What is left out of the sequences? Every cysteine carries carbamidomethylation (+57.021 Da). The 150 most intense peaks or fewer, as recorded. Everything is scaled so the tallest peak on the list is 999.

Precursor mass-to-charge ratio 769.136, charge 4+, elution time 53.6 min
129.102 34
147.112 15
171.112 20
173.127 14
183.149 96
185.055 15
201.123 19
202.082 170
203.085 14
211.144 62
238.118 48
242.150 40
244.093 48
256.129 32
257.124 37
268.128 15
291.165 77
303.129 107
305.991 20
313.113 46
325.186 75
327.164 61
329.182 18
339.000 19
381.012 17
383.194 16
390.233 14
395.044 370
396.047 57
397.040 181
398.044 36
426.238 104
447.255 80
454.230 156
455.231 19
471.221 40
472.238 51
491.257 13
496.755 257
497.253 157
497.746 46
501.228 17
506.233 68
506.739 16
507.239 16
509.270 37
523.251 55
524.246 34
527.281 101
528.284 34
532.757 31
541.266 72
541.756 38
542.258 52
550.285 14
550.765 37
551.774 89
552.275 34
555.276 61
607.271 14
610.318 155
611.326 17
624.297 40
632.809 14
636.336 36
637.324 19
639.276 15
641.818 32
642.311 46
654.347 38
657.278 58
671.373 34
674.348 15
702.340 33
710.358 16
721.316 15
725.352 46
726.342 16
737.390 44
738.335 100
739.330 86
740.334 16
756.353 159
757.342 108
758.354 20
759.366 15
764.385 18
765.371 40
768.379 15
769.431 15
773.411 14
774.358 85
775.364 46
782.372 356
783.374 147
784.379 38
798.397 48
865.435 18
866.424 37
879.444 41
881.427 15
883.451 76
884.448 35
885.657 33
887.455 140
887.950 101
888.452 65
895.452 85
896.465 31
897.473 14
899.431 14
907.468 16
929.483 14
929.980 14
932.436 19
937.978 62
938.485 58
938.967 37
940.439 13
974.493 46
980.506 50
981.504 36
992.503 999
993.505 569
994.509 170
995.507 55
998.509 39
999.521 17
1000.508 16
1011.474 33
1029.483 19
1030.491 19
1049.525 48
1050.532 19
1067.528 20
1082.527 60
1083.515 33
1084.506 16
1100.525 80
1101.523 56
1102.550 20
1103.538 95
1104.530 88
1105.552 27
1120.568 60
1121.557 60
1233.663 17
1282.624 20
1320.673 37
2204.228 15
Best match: SNTPTSSVPSAAVTPLNESLQPLGDYGVGSK [almost certain, 99%]
Intensity explained: 65%
Protein: C-Jun-amino-terminal kinase-interacting protein 3 (MAPK8IP3, Q9UPT6)
Protein's organism: Homo sapiens
Observed mass: 3072.515 Da
Residues the ladder does not order: S1-N2, P4-T5, S6-V8, P9-A11, P15-E18, G29-S30
Interpreted peaks: 129.102 y1-H2O | 147.112 y1 | 171.112 int(AV) | 173.127 int(VT-CO) | 183.149 int(PL-CO) | 185.055 b2-NH3 | 201.123 int(VT) | 202.082 b2 | 203.085 b2 13C | 211.144 int(PL) | 238.118 int(PSA-H2O) | 242.150 int(LQ) | 244.093 int(NE) | 256.129 int(PSA) | 291.165 y3 | 303.129 b3 | 325.186 int(PLN) | 327.164 int(PSAA) | 329.182 int(SLQ) | 383.194 int(PLGD) | 390.233 y4 | 447.255 y5 | 454.230 int(PLNE) | 455.231 int(PLNE) 13C | 472.238 int(PTSSV) | 496.755 y10(2+) | 497.253 y10(2+) 13C | 501.228 b5 | 527.281 int(PSAAVT) | 528.284 int(PSAAVT) 13C | 551.774 y11-H2O(2+) | 552.275 y11-H2O(2+) 13C | 610.318 y6 | 611.326 y6 13C | 654.347 int(PLNESL) | 657.278 b7-H2O | 725.352 y7 | 756.353 b8-H2O | 757.342 b8-NH3 | 774.358 b8 | 775.364 b8 13C | 782.372 y8 | 783.374 y8 13C | 784.379 y8 13C2 | 887.455 y17(2+) | 887.950 y17(2+) 13C | 888.452 y17(2+) 13C2 | 895.452 y9 | 937.978 y18(2+) | 938.485 y18(2+) 13C | 940.439 b10-H2O | 974.493 y10-H2O | 992.503 y10 | 993.505 y10 13C | 994.509 y10 13C2 | 995.507 y10 13C3 | 1011.474 b11-H2O | 1029.483 b11 | 1030.491 b11 13C | 1100.525 b12 | 1101.523 b12 13C | 1102.550 y11-H2O | 1103.538 y11-NH3 | 1120.568 y11 | 1233.663 y12 | 1282.624 b14-H2O | 1320.673 y13

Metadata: The biological source of the sample is Homo sapiens. The proteins had been digested by trypsin. The method of fragmentation was HCD.